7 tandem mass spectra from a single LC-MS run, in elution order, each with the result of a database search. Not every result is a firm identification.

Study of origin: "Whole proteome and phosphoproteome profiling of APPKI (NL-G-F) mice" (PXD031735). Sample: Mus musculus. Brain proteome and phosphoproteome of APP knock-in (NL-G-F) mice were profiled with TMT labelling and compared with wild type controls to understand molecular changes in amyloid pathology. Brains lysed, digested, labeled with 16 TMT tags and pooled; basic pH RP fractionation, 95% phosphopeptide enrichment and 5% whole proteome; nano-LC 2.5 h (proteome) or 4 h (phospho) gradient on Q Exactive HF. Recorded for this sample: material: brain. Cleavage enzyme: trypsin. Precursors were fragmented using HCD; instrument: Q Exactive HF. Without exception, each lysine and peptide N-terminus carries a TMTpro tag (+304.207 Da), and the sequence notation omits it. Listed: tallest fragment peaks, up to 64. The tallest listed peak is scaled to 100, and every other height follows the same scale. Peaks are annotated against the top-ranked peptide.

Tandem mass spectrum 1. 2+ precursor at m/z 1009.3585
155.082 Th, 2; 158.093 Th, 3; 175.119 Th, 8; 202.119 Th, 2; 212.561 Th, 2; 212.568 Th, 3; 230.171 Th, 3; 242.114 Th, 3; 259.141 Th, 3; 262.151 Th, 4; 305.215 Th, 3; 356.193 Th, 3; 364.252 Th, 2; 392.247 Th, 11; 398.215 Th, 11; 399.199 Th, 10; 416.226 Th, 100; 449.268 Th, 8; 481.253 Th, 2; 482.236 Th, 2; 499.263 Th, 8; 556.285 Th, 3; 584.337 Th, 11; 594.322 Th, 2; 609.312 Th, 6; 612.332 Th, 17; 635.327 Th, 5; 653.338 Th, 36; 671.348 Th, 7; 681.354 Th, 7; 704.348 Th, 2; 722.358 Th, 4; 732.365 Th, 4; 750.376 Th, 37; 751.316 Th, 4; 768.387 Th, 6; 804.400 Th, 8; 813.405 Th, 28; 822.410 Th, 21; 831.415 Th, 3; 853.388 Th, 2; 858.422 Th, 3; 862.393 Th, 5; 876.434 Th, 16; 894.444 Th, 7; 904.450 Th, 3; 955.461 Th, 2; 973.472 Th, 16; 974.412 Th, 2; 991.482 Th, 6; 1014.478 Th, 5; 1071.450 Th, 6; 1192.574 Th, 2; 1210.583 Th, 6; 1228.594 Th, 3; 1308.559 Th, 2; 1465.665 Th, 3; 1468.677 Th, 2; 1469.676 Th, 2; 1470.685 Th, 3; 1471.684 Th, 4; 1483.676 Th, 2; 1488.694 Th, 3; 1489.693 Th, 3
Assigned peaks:
y1: 175.119
y2: 262.151
y4: 416.226
y7: 751.316
b1: 392.247
b2: 449.268
b3: 612.332
y1-NH3: 158.093
y4-H2O: 398.215
y4-NH3: 399.199
y5-H3PO4: 499.263
y6-H3PO4: 556.285
y7-H3PO4: 653.338
y10-H3PO4: 974.412
b3-H2O: 594.322
b4-H3PO4: 681.354
a1: 364.252
a3: 584.337
PG internal: 155.082
PGS internal: 242.114
whole tag: 305.215
Matches:
1. SGYS[+79.9663]S[+79.9663]PGS[+79.9663]PGT[+79.9663]PGSR [very likely]

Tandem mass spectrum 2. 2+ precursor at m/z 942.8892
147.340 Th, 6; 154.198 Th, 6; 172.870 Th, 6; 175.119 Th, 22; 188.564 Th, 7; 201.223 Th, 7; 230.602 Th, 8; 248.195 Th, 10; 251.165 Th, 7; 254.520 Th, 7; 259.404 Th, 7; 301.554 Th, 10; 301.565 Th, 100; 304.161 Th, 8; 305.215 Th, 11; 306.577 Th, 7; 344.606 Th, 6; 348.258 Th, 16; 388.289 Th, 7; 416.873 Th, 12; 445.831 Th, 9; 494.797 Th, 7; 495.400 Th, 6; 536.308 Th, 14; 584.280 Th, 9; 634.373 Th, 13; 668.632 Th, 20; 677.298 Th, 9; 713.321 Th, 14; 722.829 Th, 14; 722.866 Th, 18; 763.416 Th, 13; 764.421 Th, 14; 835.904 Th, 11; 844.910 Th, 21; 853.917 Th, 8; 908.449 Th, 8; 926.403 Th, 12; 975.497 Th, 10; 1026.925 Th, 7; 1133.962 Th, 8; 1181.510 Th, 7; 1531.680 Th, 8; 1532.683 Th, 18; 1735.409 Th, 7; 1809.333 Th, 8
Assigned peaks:
y1: 175.119
y2: 304.161
b3: 634.373
b4: 763.416
b6: 975.497
whole tag: 305.215
b4 isotope: 764.421
Matches:
1. TEVEPDES[+79.9663]S[+79.9663]AAER selected as M+1 [likely]

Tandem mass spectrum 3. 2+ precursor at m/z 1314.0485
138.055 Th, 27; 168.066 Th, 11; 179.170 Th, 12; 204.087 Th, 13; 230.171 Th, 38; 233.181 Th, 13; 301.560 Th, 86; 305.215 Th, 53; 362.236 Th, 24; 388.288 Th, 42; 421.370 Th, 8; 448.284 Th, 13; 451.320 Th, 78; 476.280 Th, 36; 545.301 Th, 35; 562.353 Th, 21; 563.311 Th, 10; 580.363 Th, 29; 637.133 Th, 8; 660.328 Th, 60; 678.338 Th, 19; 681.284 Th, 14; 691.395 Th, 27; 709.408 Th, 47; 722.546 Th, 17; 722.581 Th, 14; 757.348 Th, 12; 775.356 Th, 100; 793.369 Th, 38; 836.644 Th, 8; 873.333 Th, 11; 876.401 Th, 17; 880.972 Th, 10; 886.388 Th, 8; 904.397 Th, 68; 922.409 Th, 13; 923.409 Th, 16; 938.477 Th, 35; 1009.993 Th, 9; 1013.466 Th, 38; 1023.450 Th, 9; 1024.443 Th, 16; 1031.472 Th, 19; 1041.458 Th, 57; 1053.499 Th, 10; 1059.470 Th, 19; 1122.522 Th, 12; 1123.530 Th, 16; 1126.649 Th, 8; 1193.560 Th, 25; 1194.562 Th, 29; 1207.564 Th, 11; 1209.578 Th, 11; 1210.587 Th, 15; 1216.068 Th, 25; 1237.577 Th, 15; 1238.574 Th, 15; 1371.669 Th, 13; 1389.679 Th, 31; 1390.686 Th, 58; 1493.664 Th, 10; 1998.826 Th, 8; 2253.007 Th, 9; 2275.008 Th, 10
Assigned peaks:
y1: 451.320
y2: 580.363
y3: 709.408
y5: 938.477
y6: 1053.499
b1: 362.236
b2: 476.280
b5: 873.333
y2-H2O: 562.353
y3-H2O: 691.395
y7-H3PO4: 1122.522
y8-H3PO4: 1193.560
y10-H3PO4: 1389.679
b3-H3PO4: 545.301
b4-H3PO4: 660.328
b5-H3PO4: 775.356
b6-H3PO4: 904.397
b7-H3PO4: 1041.458
b9-H3PO4: 1237.577
a2: 448.284
whole tag: 305.215
y7-H3PO4 isotope: 1123.530
y8-H3PO4 isotope: 1194.562
b9-H3PO4 isotope: 1238.574
y10-H3PO4 isotope: 1390.686
Matches:
1. GNS[+79.9663]DDEHPVAS[+79.9663]DNDEEK selected as M+1 [near certain]

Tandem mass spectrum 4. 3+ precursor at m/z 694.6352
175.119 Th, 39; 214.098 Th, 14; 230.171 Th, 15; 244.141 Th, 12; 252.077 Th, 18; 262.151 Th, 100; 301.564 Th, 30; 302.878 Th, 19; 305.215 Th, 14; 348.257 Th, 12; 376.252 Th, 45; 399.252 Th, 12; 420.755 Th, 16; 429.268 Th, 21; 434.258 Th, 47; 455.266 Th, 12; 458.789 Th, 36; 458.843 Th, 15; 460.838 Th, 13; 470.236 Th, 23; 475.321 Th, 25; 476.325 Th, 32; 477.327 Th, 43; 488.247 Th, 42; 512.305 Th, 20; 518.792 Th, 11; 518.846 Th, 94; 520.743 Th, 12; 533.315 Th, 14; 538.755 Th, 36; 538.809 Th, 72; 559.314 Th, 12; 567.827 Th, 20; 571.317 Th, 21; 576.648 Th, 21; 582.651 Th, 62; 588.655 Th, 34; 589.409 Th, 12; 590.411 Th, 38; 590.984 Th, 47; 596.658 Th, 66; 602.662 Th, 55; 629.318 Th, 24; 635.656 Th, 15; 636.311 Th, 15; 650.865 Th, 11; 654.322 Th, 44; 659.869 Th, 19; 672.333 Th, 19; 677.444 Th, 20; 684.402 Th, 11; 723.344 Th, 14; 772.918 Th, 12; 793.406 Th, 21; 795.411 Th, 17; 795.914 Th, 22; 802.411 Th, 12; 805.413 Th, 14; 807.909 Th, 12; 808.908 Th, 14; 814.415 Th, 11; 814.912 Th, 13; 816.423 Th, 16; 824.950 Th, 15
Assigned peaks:
y1: 175.119
y2: 262.151
y4: 488.247
b1: 434.258
b2: 571.317
b3: 684.402
b4(2+): 420.755
y2-H2O: 244.141
y4-H2O: 470.236
y6-H3PO4: 654.322
b5-H3PO4(2+): 455.266
b6-H3PO4(2+): 533.315
whole tag: 305.215
Matches:
1. EHLRS[+79.9663]RS[+79.9663]PS[+79.9663]PESR [very likely]

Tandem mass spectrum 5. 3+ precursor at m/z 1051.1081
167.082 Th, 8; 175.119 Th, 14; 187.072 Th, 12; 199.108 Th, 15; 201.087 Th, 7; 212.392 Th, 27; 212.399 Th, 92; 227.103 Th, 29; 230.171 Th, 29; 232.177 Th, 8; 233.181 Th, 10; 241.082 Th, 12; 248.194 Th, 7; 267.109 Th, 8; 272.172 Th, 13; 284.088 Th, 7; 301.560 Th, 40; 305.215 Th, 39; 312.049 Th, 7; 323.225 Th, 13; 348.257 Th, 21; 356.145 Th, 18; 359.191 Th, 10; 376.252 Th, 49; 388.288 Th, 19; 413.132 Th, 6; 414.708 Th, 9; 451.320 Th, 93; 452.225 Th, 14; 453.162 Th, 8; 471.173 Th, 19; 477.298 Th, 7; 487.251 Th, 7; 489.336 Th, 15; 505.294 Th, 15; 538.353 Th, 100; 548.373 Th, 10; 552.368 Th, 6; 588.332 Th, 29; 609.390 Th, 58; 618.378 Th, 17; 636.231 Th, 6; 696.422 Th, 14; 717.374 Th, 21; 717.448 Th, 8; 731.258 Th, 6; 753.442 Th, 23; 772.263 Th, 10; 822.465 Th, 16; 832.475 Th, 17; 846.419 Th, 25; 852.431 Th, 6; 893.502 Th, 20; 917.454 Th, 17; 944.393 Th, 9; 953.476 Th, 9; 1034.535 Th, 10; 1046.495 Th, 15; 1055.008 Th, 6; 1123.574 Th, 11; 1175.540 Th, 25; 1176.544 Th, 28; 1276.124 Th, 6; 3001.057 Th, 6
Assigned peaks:
y1: 451.320
y2: 538.353
y3: 609.390
y4: 696.422
y5: 753.442
b1: 376.252
b2: 505.294
b5: 944.393
y6-H3PO4: 822.465
y7-H3PO4: 893.502
b3-H3PO4: 588.332
b4-H3PO4: 717.374
b5-H3PO4: 846.419
b6-H3PO4: 917.454
b7-H3PO4: 1046.495
b8-H3PO4: 1175.540
a1: 348.257
a2: 477.298
GE internal: 187.072
EP-CO internal: 199.108
EA internal: 201.087
EP internal: 227.103
EEP internal: 356.145
PEED internal: 471.173
whole tag: 305.215
b8-H3PO4 isotope: 1176.544
Matches:
1. AET[+79.9663]EEAEEPEEDGEDNAS[+79.9663]GSASK selected as M+2 [very likely]
2. AET[+79.9663]EEAEEPEEDGEDN[+0.9840]AS[+79.9663]GSASK selected as M+1 [long shot]

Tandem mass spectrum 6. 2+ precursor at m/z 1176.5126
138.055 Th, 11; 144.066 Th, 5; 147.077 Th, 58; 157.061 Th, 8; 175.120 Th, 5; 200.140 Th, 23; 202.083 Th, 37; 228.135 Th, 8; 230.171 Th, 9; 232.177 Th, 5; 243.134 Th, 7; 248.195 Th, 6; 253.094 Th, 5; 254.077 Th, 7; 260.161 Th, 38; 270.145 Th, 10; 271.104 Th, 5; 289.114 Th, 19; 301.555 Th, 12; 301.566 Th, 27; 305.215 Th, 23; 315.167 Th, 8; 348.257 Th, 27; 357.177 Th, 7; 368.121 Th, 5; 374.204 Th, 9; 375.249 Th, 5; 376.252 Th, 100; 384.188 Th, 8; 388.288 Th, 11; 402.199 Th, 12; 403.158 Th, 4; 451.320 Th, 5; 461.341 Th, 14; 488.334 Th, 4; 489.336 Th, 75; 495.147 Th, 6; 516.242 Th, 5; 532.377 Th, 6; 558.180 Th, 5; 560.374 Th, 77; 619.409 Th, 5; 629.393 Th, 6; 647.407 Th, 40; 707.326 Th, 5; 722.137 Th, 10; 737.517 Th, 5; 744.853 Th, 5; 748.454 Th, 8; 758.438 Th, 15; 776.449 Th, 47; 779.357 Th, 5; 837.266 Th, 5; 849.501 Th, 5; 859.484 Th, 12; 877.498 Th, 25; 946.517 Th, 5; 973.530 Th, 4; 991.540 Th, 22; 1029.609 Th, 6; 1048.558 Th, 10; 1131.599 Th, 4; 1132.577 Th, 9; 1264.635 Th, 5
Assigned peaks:
y1: 147.077
y2: 260.161
y3: 374.204
b1: 376.252
b2: 489.336
b3: 560.374
b4: 647.407
b5: 776.449
b6: 877.498
b7: 991.540
b8: 1048.558
b10: 1264.635
y2-NH3: 243.134
y3-NH3: 357.177
b4-H2O: 629.393
b5-H2O: 758.438
b6-H2O: 859.484
b7-H2O: 973.530
b9-H2O: 1131.599
b9-NH3: 1132.577
a1: 348.257
a2: 461.341
a3: 532.377
a4: 619.409
a5: 748.454
a6: 849.501
NI-CO internal: 200.140
SN internal: 202.083
NI internal: 228.135
SNS-H2O internal: 271.104
SNS internal: 289.114
SNI internal: 315.167
SSNI internal: 402.199
NSSN internal: 403.158
whole tag: 305.215
Matches:
1. ALASETNGTDS[+79.9663]N[+0.9840]GSNSSNIQ [likely]
2. ALASETNGTDS[+79.9663]NGSN[+0.9840]SSNIQ [long shot]

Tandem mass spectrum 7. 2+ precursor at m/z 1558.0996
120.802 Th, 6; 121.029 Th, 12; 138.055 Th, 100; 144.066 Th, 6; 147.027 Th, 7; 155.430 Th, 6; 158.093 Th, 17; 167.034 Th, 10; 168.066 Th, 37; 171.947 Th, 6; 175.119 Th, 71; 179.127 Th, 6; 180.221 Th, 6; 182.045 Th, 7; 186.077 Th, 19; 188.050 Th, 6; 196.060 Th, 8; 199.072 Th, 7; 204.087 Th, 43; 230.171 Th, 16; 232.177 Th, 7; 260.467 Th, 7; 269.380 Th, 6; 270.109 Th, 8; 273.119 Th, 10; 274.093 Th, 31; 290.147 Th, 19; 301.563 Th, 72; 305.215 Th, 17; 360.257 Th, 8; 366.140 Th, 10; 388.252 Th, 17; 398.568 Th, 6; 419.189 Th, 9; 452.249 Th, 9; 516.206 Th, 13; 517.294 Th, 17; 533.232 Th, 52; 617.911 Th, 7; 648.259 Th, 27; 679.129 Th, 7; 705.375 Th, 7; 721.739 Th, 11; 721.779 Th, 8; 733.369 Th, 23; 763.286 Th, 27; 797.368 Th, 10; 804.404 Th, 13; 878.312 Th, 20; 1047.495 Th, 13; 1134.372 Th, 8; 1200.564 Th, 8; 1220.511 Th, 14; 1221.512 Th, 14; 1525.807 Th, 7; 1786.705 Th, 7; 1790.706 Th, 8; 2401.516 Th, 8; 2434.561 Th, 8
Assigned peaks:
y1: 175.119
y2: 290.147
y3: 419.189
y4: 533.232
y5: 648.259
y6: 763.286
y7: 878.312
b1: 452.249
b4: 797.368
y1-NH3: 158.093
y2-NH3: 273.119
y4-NH3: 516.206
b2-CH4SO: 517.294
b4-CH4SO: 733.369
b5-CH4SO: 804.404
b8-CH4SO: 1047.495
whole tag: 305.215
Matches:
1. M[+15.9949]ESEAGADDS[+79.9663]AEEGDLLDDDDNEDR selected as M+2 [likely]
2. M[+15.9949]ES[+79.9663]EAGADDSAEEGDLLDDDDNEDR selected as M+2 [long shot]